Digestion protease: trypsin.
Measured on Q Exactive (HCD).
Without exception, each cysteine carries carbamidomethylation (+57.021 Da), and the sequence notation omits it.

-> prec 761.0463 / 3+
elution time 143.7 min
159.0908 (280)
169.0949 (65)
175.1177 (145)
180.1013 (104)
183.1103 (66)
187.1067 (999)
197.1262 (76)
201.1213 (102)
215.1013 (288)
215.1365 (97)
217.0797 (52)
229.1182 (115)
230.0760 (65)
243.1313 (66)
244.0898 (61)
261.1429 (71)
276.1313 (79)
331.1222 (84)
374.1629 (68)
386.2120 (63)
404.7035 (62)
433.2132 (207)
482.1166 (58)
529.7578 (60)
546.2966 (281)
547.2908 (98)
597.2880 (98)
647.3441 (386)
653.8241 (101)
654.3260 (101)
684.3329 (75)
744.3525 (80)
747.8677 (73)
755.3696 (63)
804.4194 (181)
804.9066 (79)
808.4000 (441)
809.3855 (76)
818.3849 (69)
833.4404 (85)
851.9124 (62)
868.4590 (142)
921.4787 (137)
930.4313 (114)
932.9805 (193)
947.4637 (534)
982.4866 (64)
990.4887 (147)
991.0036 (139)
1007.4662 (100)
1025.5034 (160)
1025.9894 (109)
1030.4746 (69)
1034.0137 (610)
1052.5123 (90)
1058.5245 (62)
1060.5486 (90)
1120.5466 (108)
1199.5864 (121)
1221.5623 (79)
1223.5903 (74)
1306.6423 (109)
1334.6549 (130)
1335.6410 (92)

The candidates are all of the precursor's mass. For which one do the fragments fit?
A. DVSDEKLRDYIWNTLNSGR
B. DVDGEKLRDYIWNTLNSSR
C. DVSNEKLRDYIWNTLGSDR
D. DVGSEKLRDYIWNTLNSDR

A fits best. Ion types: b and y; matched: 17 for A, 3 for B, 6 for C and 3 for D.

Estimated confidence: almost certain
Annotation:
a2 187.11
y17(2+) 1034.01
y8 947.46
y6 647.34
b2 215.10
y5 546.30
W immonium 159.09
y4 433.21
y15(2+) 932.98
y13(2+) 804.42
b17(2+) 1025.50
y16(2+) 990.49
y1 175.12
y14(2+) 868.46
b11 1334.65
y8-17 930.43
int(TL) 215.14
y9 1060.55
y7-17 744.35
b10 1221.56
b13-17(2+) 809.39
int(TL-18) 197.13
y12(2+) 747.87
p-17(3+) 755.37
b9(2+) 529.76